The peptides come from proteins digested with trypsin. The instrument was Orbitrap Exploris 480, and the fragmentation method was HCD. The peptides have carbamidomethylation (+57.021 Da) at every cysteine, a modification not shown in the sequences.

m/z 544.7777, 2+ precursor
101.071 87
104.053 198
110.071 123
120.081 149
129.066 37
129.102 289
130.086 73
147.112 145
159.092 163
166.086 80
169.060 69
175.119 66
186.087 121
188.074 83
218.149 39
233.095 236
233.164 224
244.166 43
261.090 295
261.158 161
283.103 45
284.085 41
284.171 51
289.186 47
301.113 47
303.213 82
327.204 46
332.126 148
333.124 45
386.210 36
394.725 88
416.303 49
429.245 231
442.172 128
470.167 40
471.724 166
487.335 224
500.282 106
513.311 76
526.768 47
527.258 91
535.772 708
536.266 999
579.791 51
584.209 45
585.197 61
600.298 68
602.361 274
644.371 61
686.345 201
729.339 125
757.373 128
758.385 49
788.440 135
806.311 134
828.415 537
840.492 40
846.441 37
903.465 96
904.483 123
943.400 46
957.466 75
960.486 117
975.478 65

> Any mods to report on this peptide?
No, none to report.

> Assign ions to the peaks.
y1+ +K = 147.112 | y2+ +R = 303.213 | y4+ +AI = 487.335 | y5+ +D = 602.361 | y6+ +W = 788.440 | y6++ = 394.725 | y7+ +D = 903.465 | y8+ +G = 960.486 | b2+ +QG = 186.087 | b3+ +D = 301.113 | b8++ = 471.724 | y1-H2O+ = 129.102 | y1-NH3+ = 130.086 | y6-NH3++ = 386.210 | b2-NH3+ = 169.060 | b3-H2O+ = 283.103 | b3-NH3+ = 284.085 | b4-NH3+ = 470.167 | b5-H2O+ = 584.209 | b5-NH3+ = 585.197 | a1+ = 101.071 | parent-H2O++ = 535.772 | parent-NH3++ = 536.266 | immonium W = 159.092

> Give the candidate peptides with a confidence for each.
QGDWDAIRK
Match confidence: firm
Runners-up: none

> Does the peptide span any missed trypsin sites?
1 altogether: after R8.